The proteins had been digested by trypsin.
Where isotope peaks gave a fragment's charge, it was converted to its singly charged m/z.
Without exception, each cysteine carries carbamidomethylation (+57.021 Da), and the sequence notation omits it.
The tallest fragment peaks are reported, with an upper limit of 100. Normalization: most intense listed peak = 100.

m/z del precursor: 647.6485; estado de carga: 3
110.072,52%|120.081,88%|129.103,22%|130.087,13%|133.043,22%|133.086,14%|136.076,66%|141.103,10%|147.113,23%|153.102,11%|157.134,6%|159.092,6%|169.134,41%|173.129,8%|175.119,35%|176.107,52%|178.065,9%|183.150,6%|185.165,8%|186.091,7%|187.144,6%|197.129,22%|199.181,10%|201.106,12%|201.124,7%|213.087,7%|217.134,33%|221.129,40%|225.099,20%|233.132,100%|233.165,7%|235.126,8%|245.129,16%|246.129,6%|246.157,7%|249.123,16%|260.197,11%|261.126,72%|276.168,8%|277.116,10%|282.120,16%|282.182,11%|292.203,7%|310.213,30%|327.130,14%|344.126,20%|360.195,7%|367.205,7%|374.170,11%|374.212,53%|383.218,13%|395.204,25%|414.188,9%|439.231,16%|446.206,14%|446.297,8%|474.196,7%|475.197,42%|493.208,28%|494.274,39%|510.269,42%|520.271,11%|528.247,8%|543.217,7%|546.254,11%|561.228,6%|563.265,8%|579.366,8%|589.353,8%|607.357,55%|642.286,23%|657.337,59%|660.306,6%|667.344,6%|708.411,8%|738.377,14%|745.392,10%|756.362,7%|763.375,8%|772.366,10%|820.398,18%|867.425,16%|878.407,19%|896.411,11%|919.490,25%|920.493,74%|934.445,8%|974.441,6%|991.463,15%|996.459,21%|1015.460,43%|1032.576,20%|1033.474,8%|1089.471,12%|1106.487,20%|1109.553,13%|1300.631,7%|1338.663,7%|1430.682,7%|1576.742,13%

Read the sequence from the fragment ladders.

For the precursor at m/z 647.6485 in charge state 3+, the neutral mass is 1939.924 Da.

y ions in order from the C-terminus, measured from water plus a proton (19.018):
y1 175.119: +156.101 = R
y2 276.168: +101.049 = T
y3 439.231: +163.063 = Y
y4 510.269: +71.038 = A
y5 657.337: +147.068 = F
y6 820.398: +163.061 = Y
y7 934.445: +114.047 = N
y8 991.463: +57.018 = G
y9 1106.487: +115.024 = D
MH+ minus the last y ion: 834.44 = an open gap

b ladder, read from the N-terminal end, beginning with a proton (1.007):
b2 225.099: +224.092 = a mass that would fit H + S
b3 282.120: +57.021 = G
b4 395.204: +113.084 = L/I
b5 494.274: +99.070 = V
b6 607.357: +113.083 = L/I

Between the cleavages of b 607.357 and y 1106.487, by the precursor mass: 228.09 = a mass that would fit D + L/I, or E + V, or M + P, or N + N

Partial sequence: [224.092]GLVL[228.09]DGNYFAYTR. L stands for leucine or isoleucine, which have the same mass.

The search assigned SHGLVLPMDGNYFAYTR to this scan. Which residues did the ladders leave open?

SH accounts for the 224.092 gap (calc. 224.091).
PM accounts for the 228.09 gap (calc. 228.093).
The peptide's calculated mass is 1939.925 Da.

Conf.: near certain, 99%
Peak identities:
120.081,F immonium
136.076,Y immonium
657.337,y5+
607.357,b6+
110.072,H immonium
510.269,y4+
494.274,b5+
175.119,y1+
310.213,int. VLP
395.204,b4+
1106.487,y9+
225.099,b2+
344.126,int. PMD
820.398,y6+
439.231,y3+
282.120,b3+
991.463,y8+
1089.471,y9-NH3+
934.445,y7+
276.168,y2+
579.366,a6+
974.441,y8-NH3+